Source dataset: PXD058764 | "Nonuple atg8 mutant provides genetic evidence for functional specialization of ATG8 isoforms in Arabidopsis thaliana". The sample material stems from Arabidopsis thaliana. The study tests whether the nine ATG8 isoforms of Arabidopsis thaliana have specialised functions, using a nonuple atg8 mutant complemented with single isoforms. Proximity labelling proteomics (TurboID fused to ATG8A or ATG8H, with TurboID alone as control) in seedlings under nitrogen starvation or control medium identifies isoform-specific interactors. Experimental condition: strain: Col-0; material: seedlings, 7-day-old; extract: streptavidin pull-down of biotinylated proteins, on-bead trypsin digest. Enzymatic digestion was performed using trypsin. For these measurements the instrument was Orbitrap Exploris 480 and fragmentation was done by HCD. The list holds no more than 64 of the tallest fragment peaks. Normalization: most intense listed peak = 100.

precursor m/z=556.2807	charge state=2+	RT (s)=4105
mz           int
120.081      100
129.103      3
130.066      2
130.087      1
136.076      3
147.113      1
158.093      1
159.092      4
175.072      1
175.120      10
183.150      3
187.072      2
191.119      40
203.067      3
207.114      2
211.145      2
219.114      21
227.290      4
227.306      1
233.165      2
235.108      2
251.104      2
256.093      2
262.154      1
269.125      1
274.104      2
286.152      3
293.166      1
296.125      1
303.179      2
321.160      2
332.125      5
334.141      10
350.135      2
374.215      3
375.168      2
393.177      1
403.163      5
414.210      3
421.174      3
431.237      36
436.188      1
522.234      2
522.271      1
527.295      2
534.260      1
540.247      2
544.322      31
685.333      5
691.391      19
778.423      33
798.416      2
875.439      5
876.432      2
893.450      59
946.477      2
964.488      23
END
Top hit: FADSFLGAQR [firm, 99%]
Precursor mass error: +0.9 ppm
Observed mass: 1110.547 Da
Residues whose order the peaks leave open: none
Peak identities: Imm-F (120.081), y1-NH3 (158.093), internal DS-CO (175.072), y1 (175.120), internal AD (187.072), a2 (191.119), internal DS (203.067), internal SF-CO (207.114), b2 (219.114), internal SF (235.108), internal ADS-H2O (256.093), internal ADS (274.104), y2-NH3 (286.152), y2 (303.179), internal DSF-H2O (332.125), b3 (334.141), internal DSF (350.135), y3 (374.215), a4 (393.177), b4-H2O (403.163), y4-NH3 (414.210), b4 (421.174), y4 (431.237), y5-NH3 (527.295), y5 (544.322), y6 (691.391), y7 (778.423), y8-H2O (875.439), y8-NH3 (876.432), y8 (893.450), y9-H2O (946.477), y9 (964.488)